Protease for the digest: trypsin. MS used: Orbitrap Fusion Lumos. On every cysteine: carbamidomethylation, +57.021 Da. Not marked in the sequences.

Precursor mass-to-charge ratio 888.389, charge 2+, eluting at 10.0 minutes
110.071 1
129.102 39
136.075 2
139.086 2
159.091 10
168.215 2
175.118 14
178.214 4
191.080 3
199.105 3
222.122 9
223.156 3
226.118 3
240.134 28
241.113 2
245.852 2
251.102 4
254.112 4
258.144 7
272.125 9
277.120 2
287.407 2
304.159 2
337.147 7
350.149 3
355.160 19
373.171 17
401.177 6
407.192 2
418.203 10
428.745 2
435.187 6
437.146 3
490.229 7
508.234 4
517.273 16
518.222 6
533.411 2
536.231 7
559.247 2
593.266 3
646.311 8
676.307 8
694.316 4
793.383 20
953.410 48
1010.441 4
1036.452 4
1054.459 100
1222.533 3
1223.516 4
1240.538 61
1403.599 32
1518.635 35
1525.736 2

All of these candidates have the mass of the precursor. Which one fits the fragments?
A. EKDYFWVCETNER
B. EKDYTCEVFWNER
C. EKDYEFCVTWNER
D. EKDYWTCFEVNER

D, i.e. EKDYWTCFEVNER. Matched b and y fragment ions: 10 for A, 10 for B, 9 for C and 14 for D.

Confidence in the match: 99%
Peak identities: {"136.075": "immonium Y", "159.091": "immonium W", "175.118": "y1", "240.134": "b2-H2O", "258.144": "b2", "277.120": "internal FE", "304.159": "y2", "350.149": "internal YW", "355.160": "b3-H2O", "373.171": "b3", "401.177": "y3-NH3", "407.192": "internal KDY", "418.203": "y3", "437.146": "internal CFE", "490.229": "internal FEVN", "517.273": "y4", "518.222": "b4-H2O", "536.231": "b4", "593.266": "internal KDYW", "646.311": "y5", "793.383": "y6", "953.410": "y7", "1036.452": "y8-H2O", "1054.459": "y8", "1222.533": "y9-H2O", "1223.516": "y9-NH3", "1240.538": "y9", "1403.599": "y10", "1518.635": "y11"}